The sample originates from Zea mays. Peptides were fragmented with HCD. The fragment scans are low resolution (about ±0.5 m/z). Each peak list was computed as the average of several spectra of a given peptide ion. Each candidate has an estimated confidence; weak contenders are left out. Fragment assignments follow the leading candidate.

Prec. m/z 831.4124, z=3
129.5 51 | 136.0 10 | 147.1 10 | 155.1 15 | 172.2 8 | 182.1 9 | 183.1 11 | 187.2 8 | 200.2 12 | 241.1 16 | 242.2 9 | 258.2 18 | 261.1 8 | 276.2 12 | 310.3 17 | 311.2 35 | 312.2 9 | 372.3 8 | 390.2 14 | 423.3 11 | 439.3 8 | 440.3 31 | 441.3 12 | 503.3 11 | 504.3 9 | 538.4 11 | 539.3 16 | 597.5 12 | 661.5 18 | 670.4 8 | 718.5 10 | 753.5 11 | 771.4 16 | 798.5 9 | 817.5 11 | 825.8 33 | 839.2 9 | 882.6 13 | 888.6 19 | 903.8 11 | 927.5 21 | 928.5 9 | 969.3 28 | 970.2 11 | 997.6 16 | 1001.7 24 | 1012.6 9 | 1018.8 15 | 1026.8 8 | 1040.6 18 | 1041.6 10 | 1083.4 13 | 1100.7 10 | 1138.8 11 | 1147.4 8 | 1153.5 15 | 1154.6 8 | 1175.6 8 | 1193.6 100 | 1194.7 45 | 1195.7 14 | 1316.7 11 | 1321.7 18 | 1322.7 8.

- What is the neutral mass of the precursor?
  The m/z less the proton mass (1.00728), all multiplied by 3, is 2491.215 Da.

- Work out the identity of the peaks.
  136.0 (imm Y), 147.1 (y1), 172.2 (a2), 182.1 (b2-18), 183.1 (b2-17), 200.2 (b2), 310.3 (y2), 311.2 (b3-17), 423.3 (y3), 439.3 (b4-18), 440.3 (b4-17), 441.3 (b4-17 M+1), 538.4 (y4), 539.3 (b5-17), 597.5 (y10^2), 661.5 (y11^2), 670.4 (b6-17), 753.5 (y6), 798.5 (b7-18), 825.8 (precursor-18^3), 839.2 (y14^2), 882.6 (y7), 903.8 (y15^2), 927.5 (b8-18), 969.3 (y16^2 or b17-18^2), 997.6 (y8), 1018.8 (y17^2), 1026.8 (b18-18^2), 1040.6 (b9-18), 1083.4 (y18^2 or b19-18^2), 1147.4 (y19^2), 1175.6 (y10-18), 1193.6 (y10), 1194.7 (y10 M+1), 1321.7 (y11), 1322.7 (y11 M+1)

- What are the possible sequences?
    QAQEVMEELLKPVDESQDLYK	0.99

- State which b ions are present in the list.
  b2.

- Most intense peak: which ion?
  m/z 1193.6, ion y10, the last 10 residues (PVDESQDLYK), charge 1+.

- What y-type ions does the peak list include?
  y1, y2, y3, y4, y6, y7, y8, y10, y11, y14, y15, y17 and y19.